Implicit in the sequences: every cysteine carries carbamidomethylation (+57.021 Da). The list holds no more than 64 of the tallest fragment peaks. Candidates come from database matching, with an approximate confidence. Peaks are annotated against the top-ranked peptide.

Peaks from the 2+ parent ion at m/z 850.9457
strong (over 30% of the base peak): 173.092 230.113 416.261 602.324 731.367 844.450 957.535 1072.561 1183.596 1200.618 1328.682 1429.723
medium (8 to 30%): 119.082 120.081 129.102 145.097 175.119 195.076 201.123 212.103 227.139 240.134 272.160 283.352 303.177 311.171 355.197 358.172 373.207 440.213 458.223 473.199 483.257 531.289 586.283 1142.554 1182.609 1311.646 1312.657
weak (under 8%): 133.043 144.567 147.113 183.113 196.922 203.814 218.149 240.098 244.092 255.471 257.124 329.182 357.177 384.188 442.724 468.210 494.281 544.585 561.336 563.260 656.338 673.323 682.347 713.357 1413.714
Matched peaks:
145.10  a2
173.09  b2
175.12  y1
183.11  VT-H2O internal
201.12  VT internal
212.10  TQ-H2O internal
230.11  TQ internal
244.09  QD internal
257.12  QQ internal
272.16  b3
303.18  y2
311.17  VTQ-H2O internal
329.18  VTQ internal
355.20  b4-H2O
357.18  QDL internal
358.17  TQQ internal
373.21  b4
416.26  y3
473.20  TQQD internal
483.26  b5-H2O
531.29  y4
602.32  y5
713.36  y6-H2O
731.37  y6
844.45  y7
957.54  y8
1072.56  y9
1182.61  y10-H2O
1183.60  y10-NH3
1200.62  y10
1311.65  y11-NH3
1312.66  y11-NH3 iso1
1328.68  y11
1429.72  y12
What it could be:
#1 TAVTQQDLIEADLQR [99%]
Modified residues: none | Precursor mass error: +1.6 ppm | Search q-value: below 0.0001 | Protein: Retinol dehydrogenase 1 (rdh1, A0A8C4IL34) | Protein positions: 261-275 | Species: Dicentrarchus labrax | Observed mass: 1699.877 Da

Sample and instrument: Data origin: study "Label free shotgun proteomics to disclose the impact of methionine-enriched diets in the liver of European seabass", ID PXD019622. Organism: Dicentrarchus labrax. Conditions of this sample: material: liver; time: 85 days of feeding. Digestion of the proteins employed trypsin. Measured on Q Exactive.